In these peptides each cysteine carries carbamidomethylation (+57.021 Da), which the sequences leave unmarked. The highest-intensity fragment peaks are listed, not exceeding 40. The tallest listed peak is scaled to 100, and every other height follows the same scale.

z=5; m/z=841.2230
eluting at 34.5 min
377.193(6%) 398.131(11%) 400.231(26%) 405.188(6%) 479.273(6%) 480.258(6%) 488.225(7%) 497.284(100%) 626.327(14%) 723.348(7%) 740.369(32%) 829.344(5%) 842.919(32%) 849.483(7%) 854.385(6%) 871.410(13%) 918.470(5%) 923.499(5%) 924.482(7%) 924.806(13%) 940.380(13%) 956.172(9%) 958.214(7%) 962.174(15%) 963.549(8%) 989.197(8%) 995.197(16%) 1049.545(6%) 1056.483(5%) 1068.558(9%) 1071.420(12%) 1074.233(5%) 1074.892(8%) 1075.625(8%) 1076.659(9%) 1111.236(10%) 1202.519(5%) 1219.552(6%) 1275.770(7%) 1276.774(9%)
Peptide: EGNDLYHEMIESGVINLK[+28.0313]DATSK[+28.0313]VALVYGQMNEPPGAR
Assignment confidence: doubtful, 30%
Measured neutral mass: 4201.079 Da
Fragment ions: 398.131 -> b4-H2O, 400.231 -> y4, 480.258 -> y5-NH3, 497.284 -> y5, 626.327 -> y6, 723.348 -> y7-NH3, 740.369 -> y7, 829.344 -> b7, 854.385 -> y8-NH3, 871.410 -> y8, 924.482 -> b25³⁺, 940.380 -> b8-H2O, 962.174 -> b26³⁺, 995.197 -> b27³⁺, 1049.545 -> b28³⁺, 1056.483 -> y10, 1068.558 -> b29³⁺, 1071.420 -> b9-H2O, 1111.236 -> b30³⁺, 1202.519 -> b10, 1219.552 -> y11

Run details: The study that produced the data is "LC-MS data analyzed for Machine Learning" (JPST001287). The sample was taken from Mus musculus. The sample: strain: C57BL/6; material: liver; health: healthy adult male; extract: tryptic and Lys-C peptides; mix: light and heavy dimethyl-labelled liver digest 1:1. Digestion was done with trypsin. These spectra were measured on Q Exactive.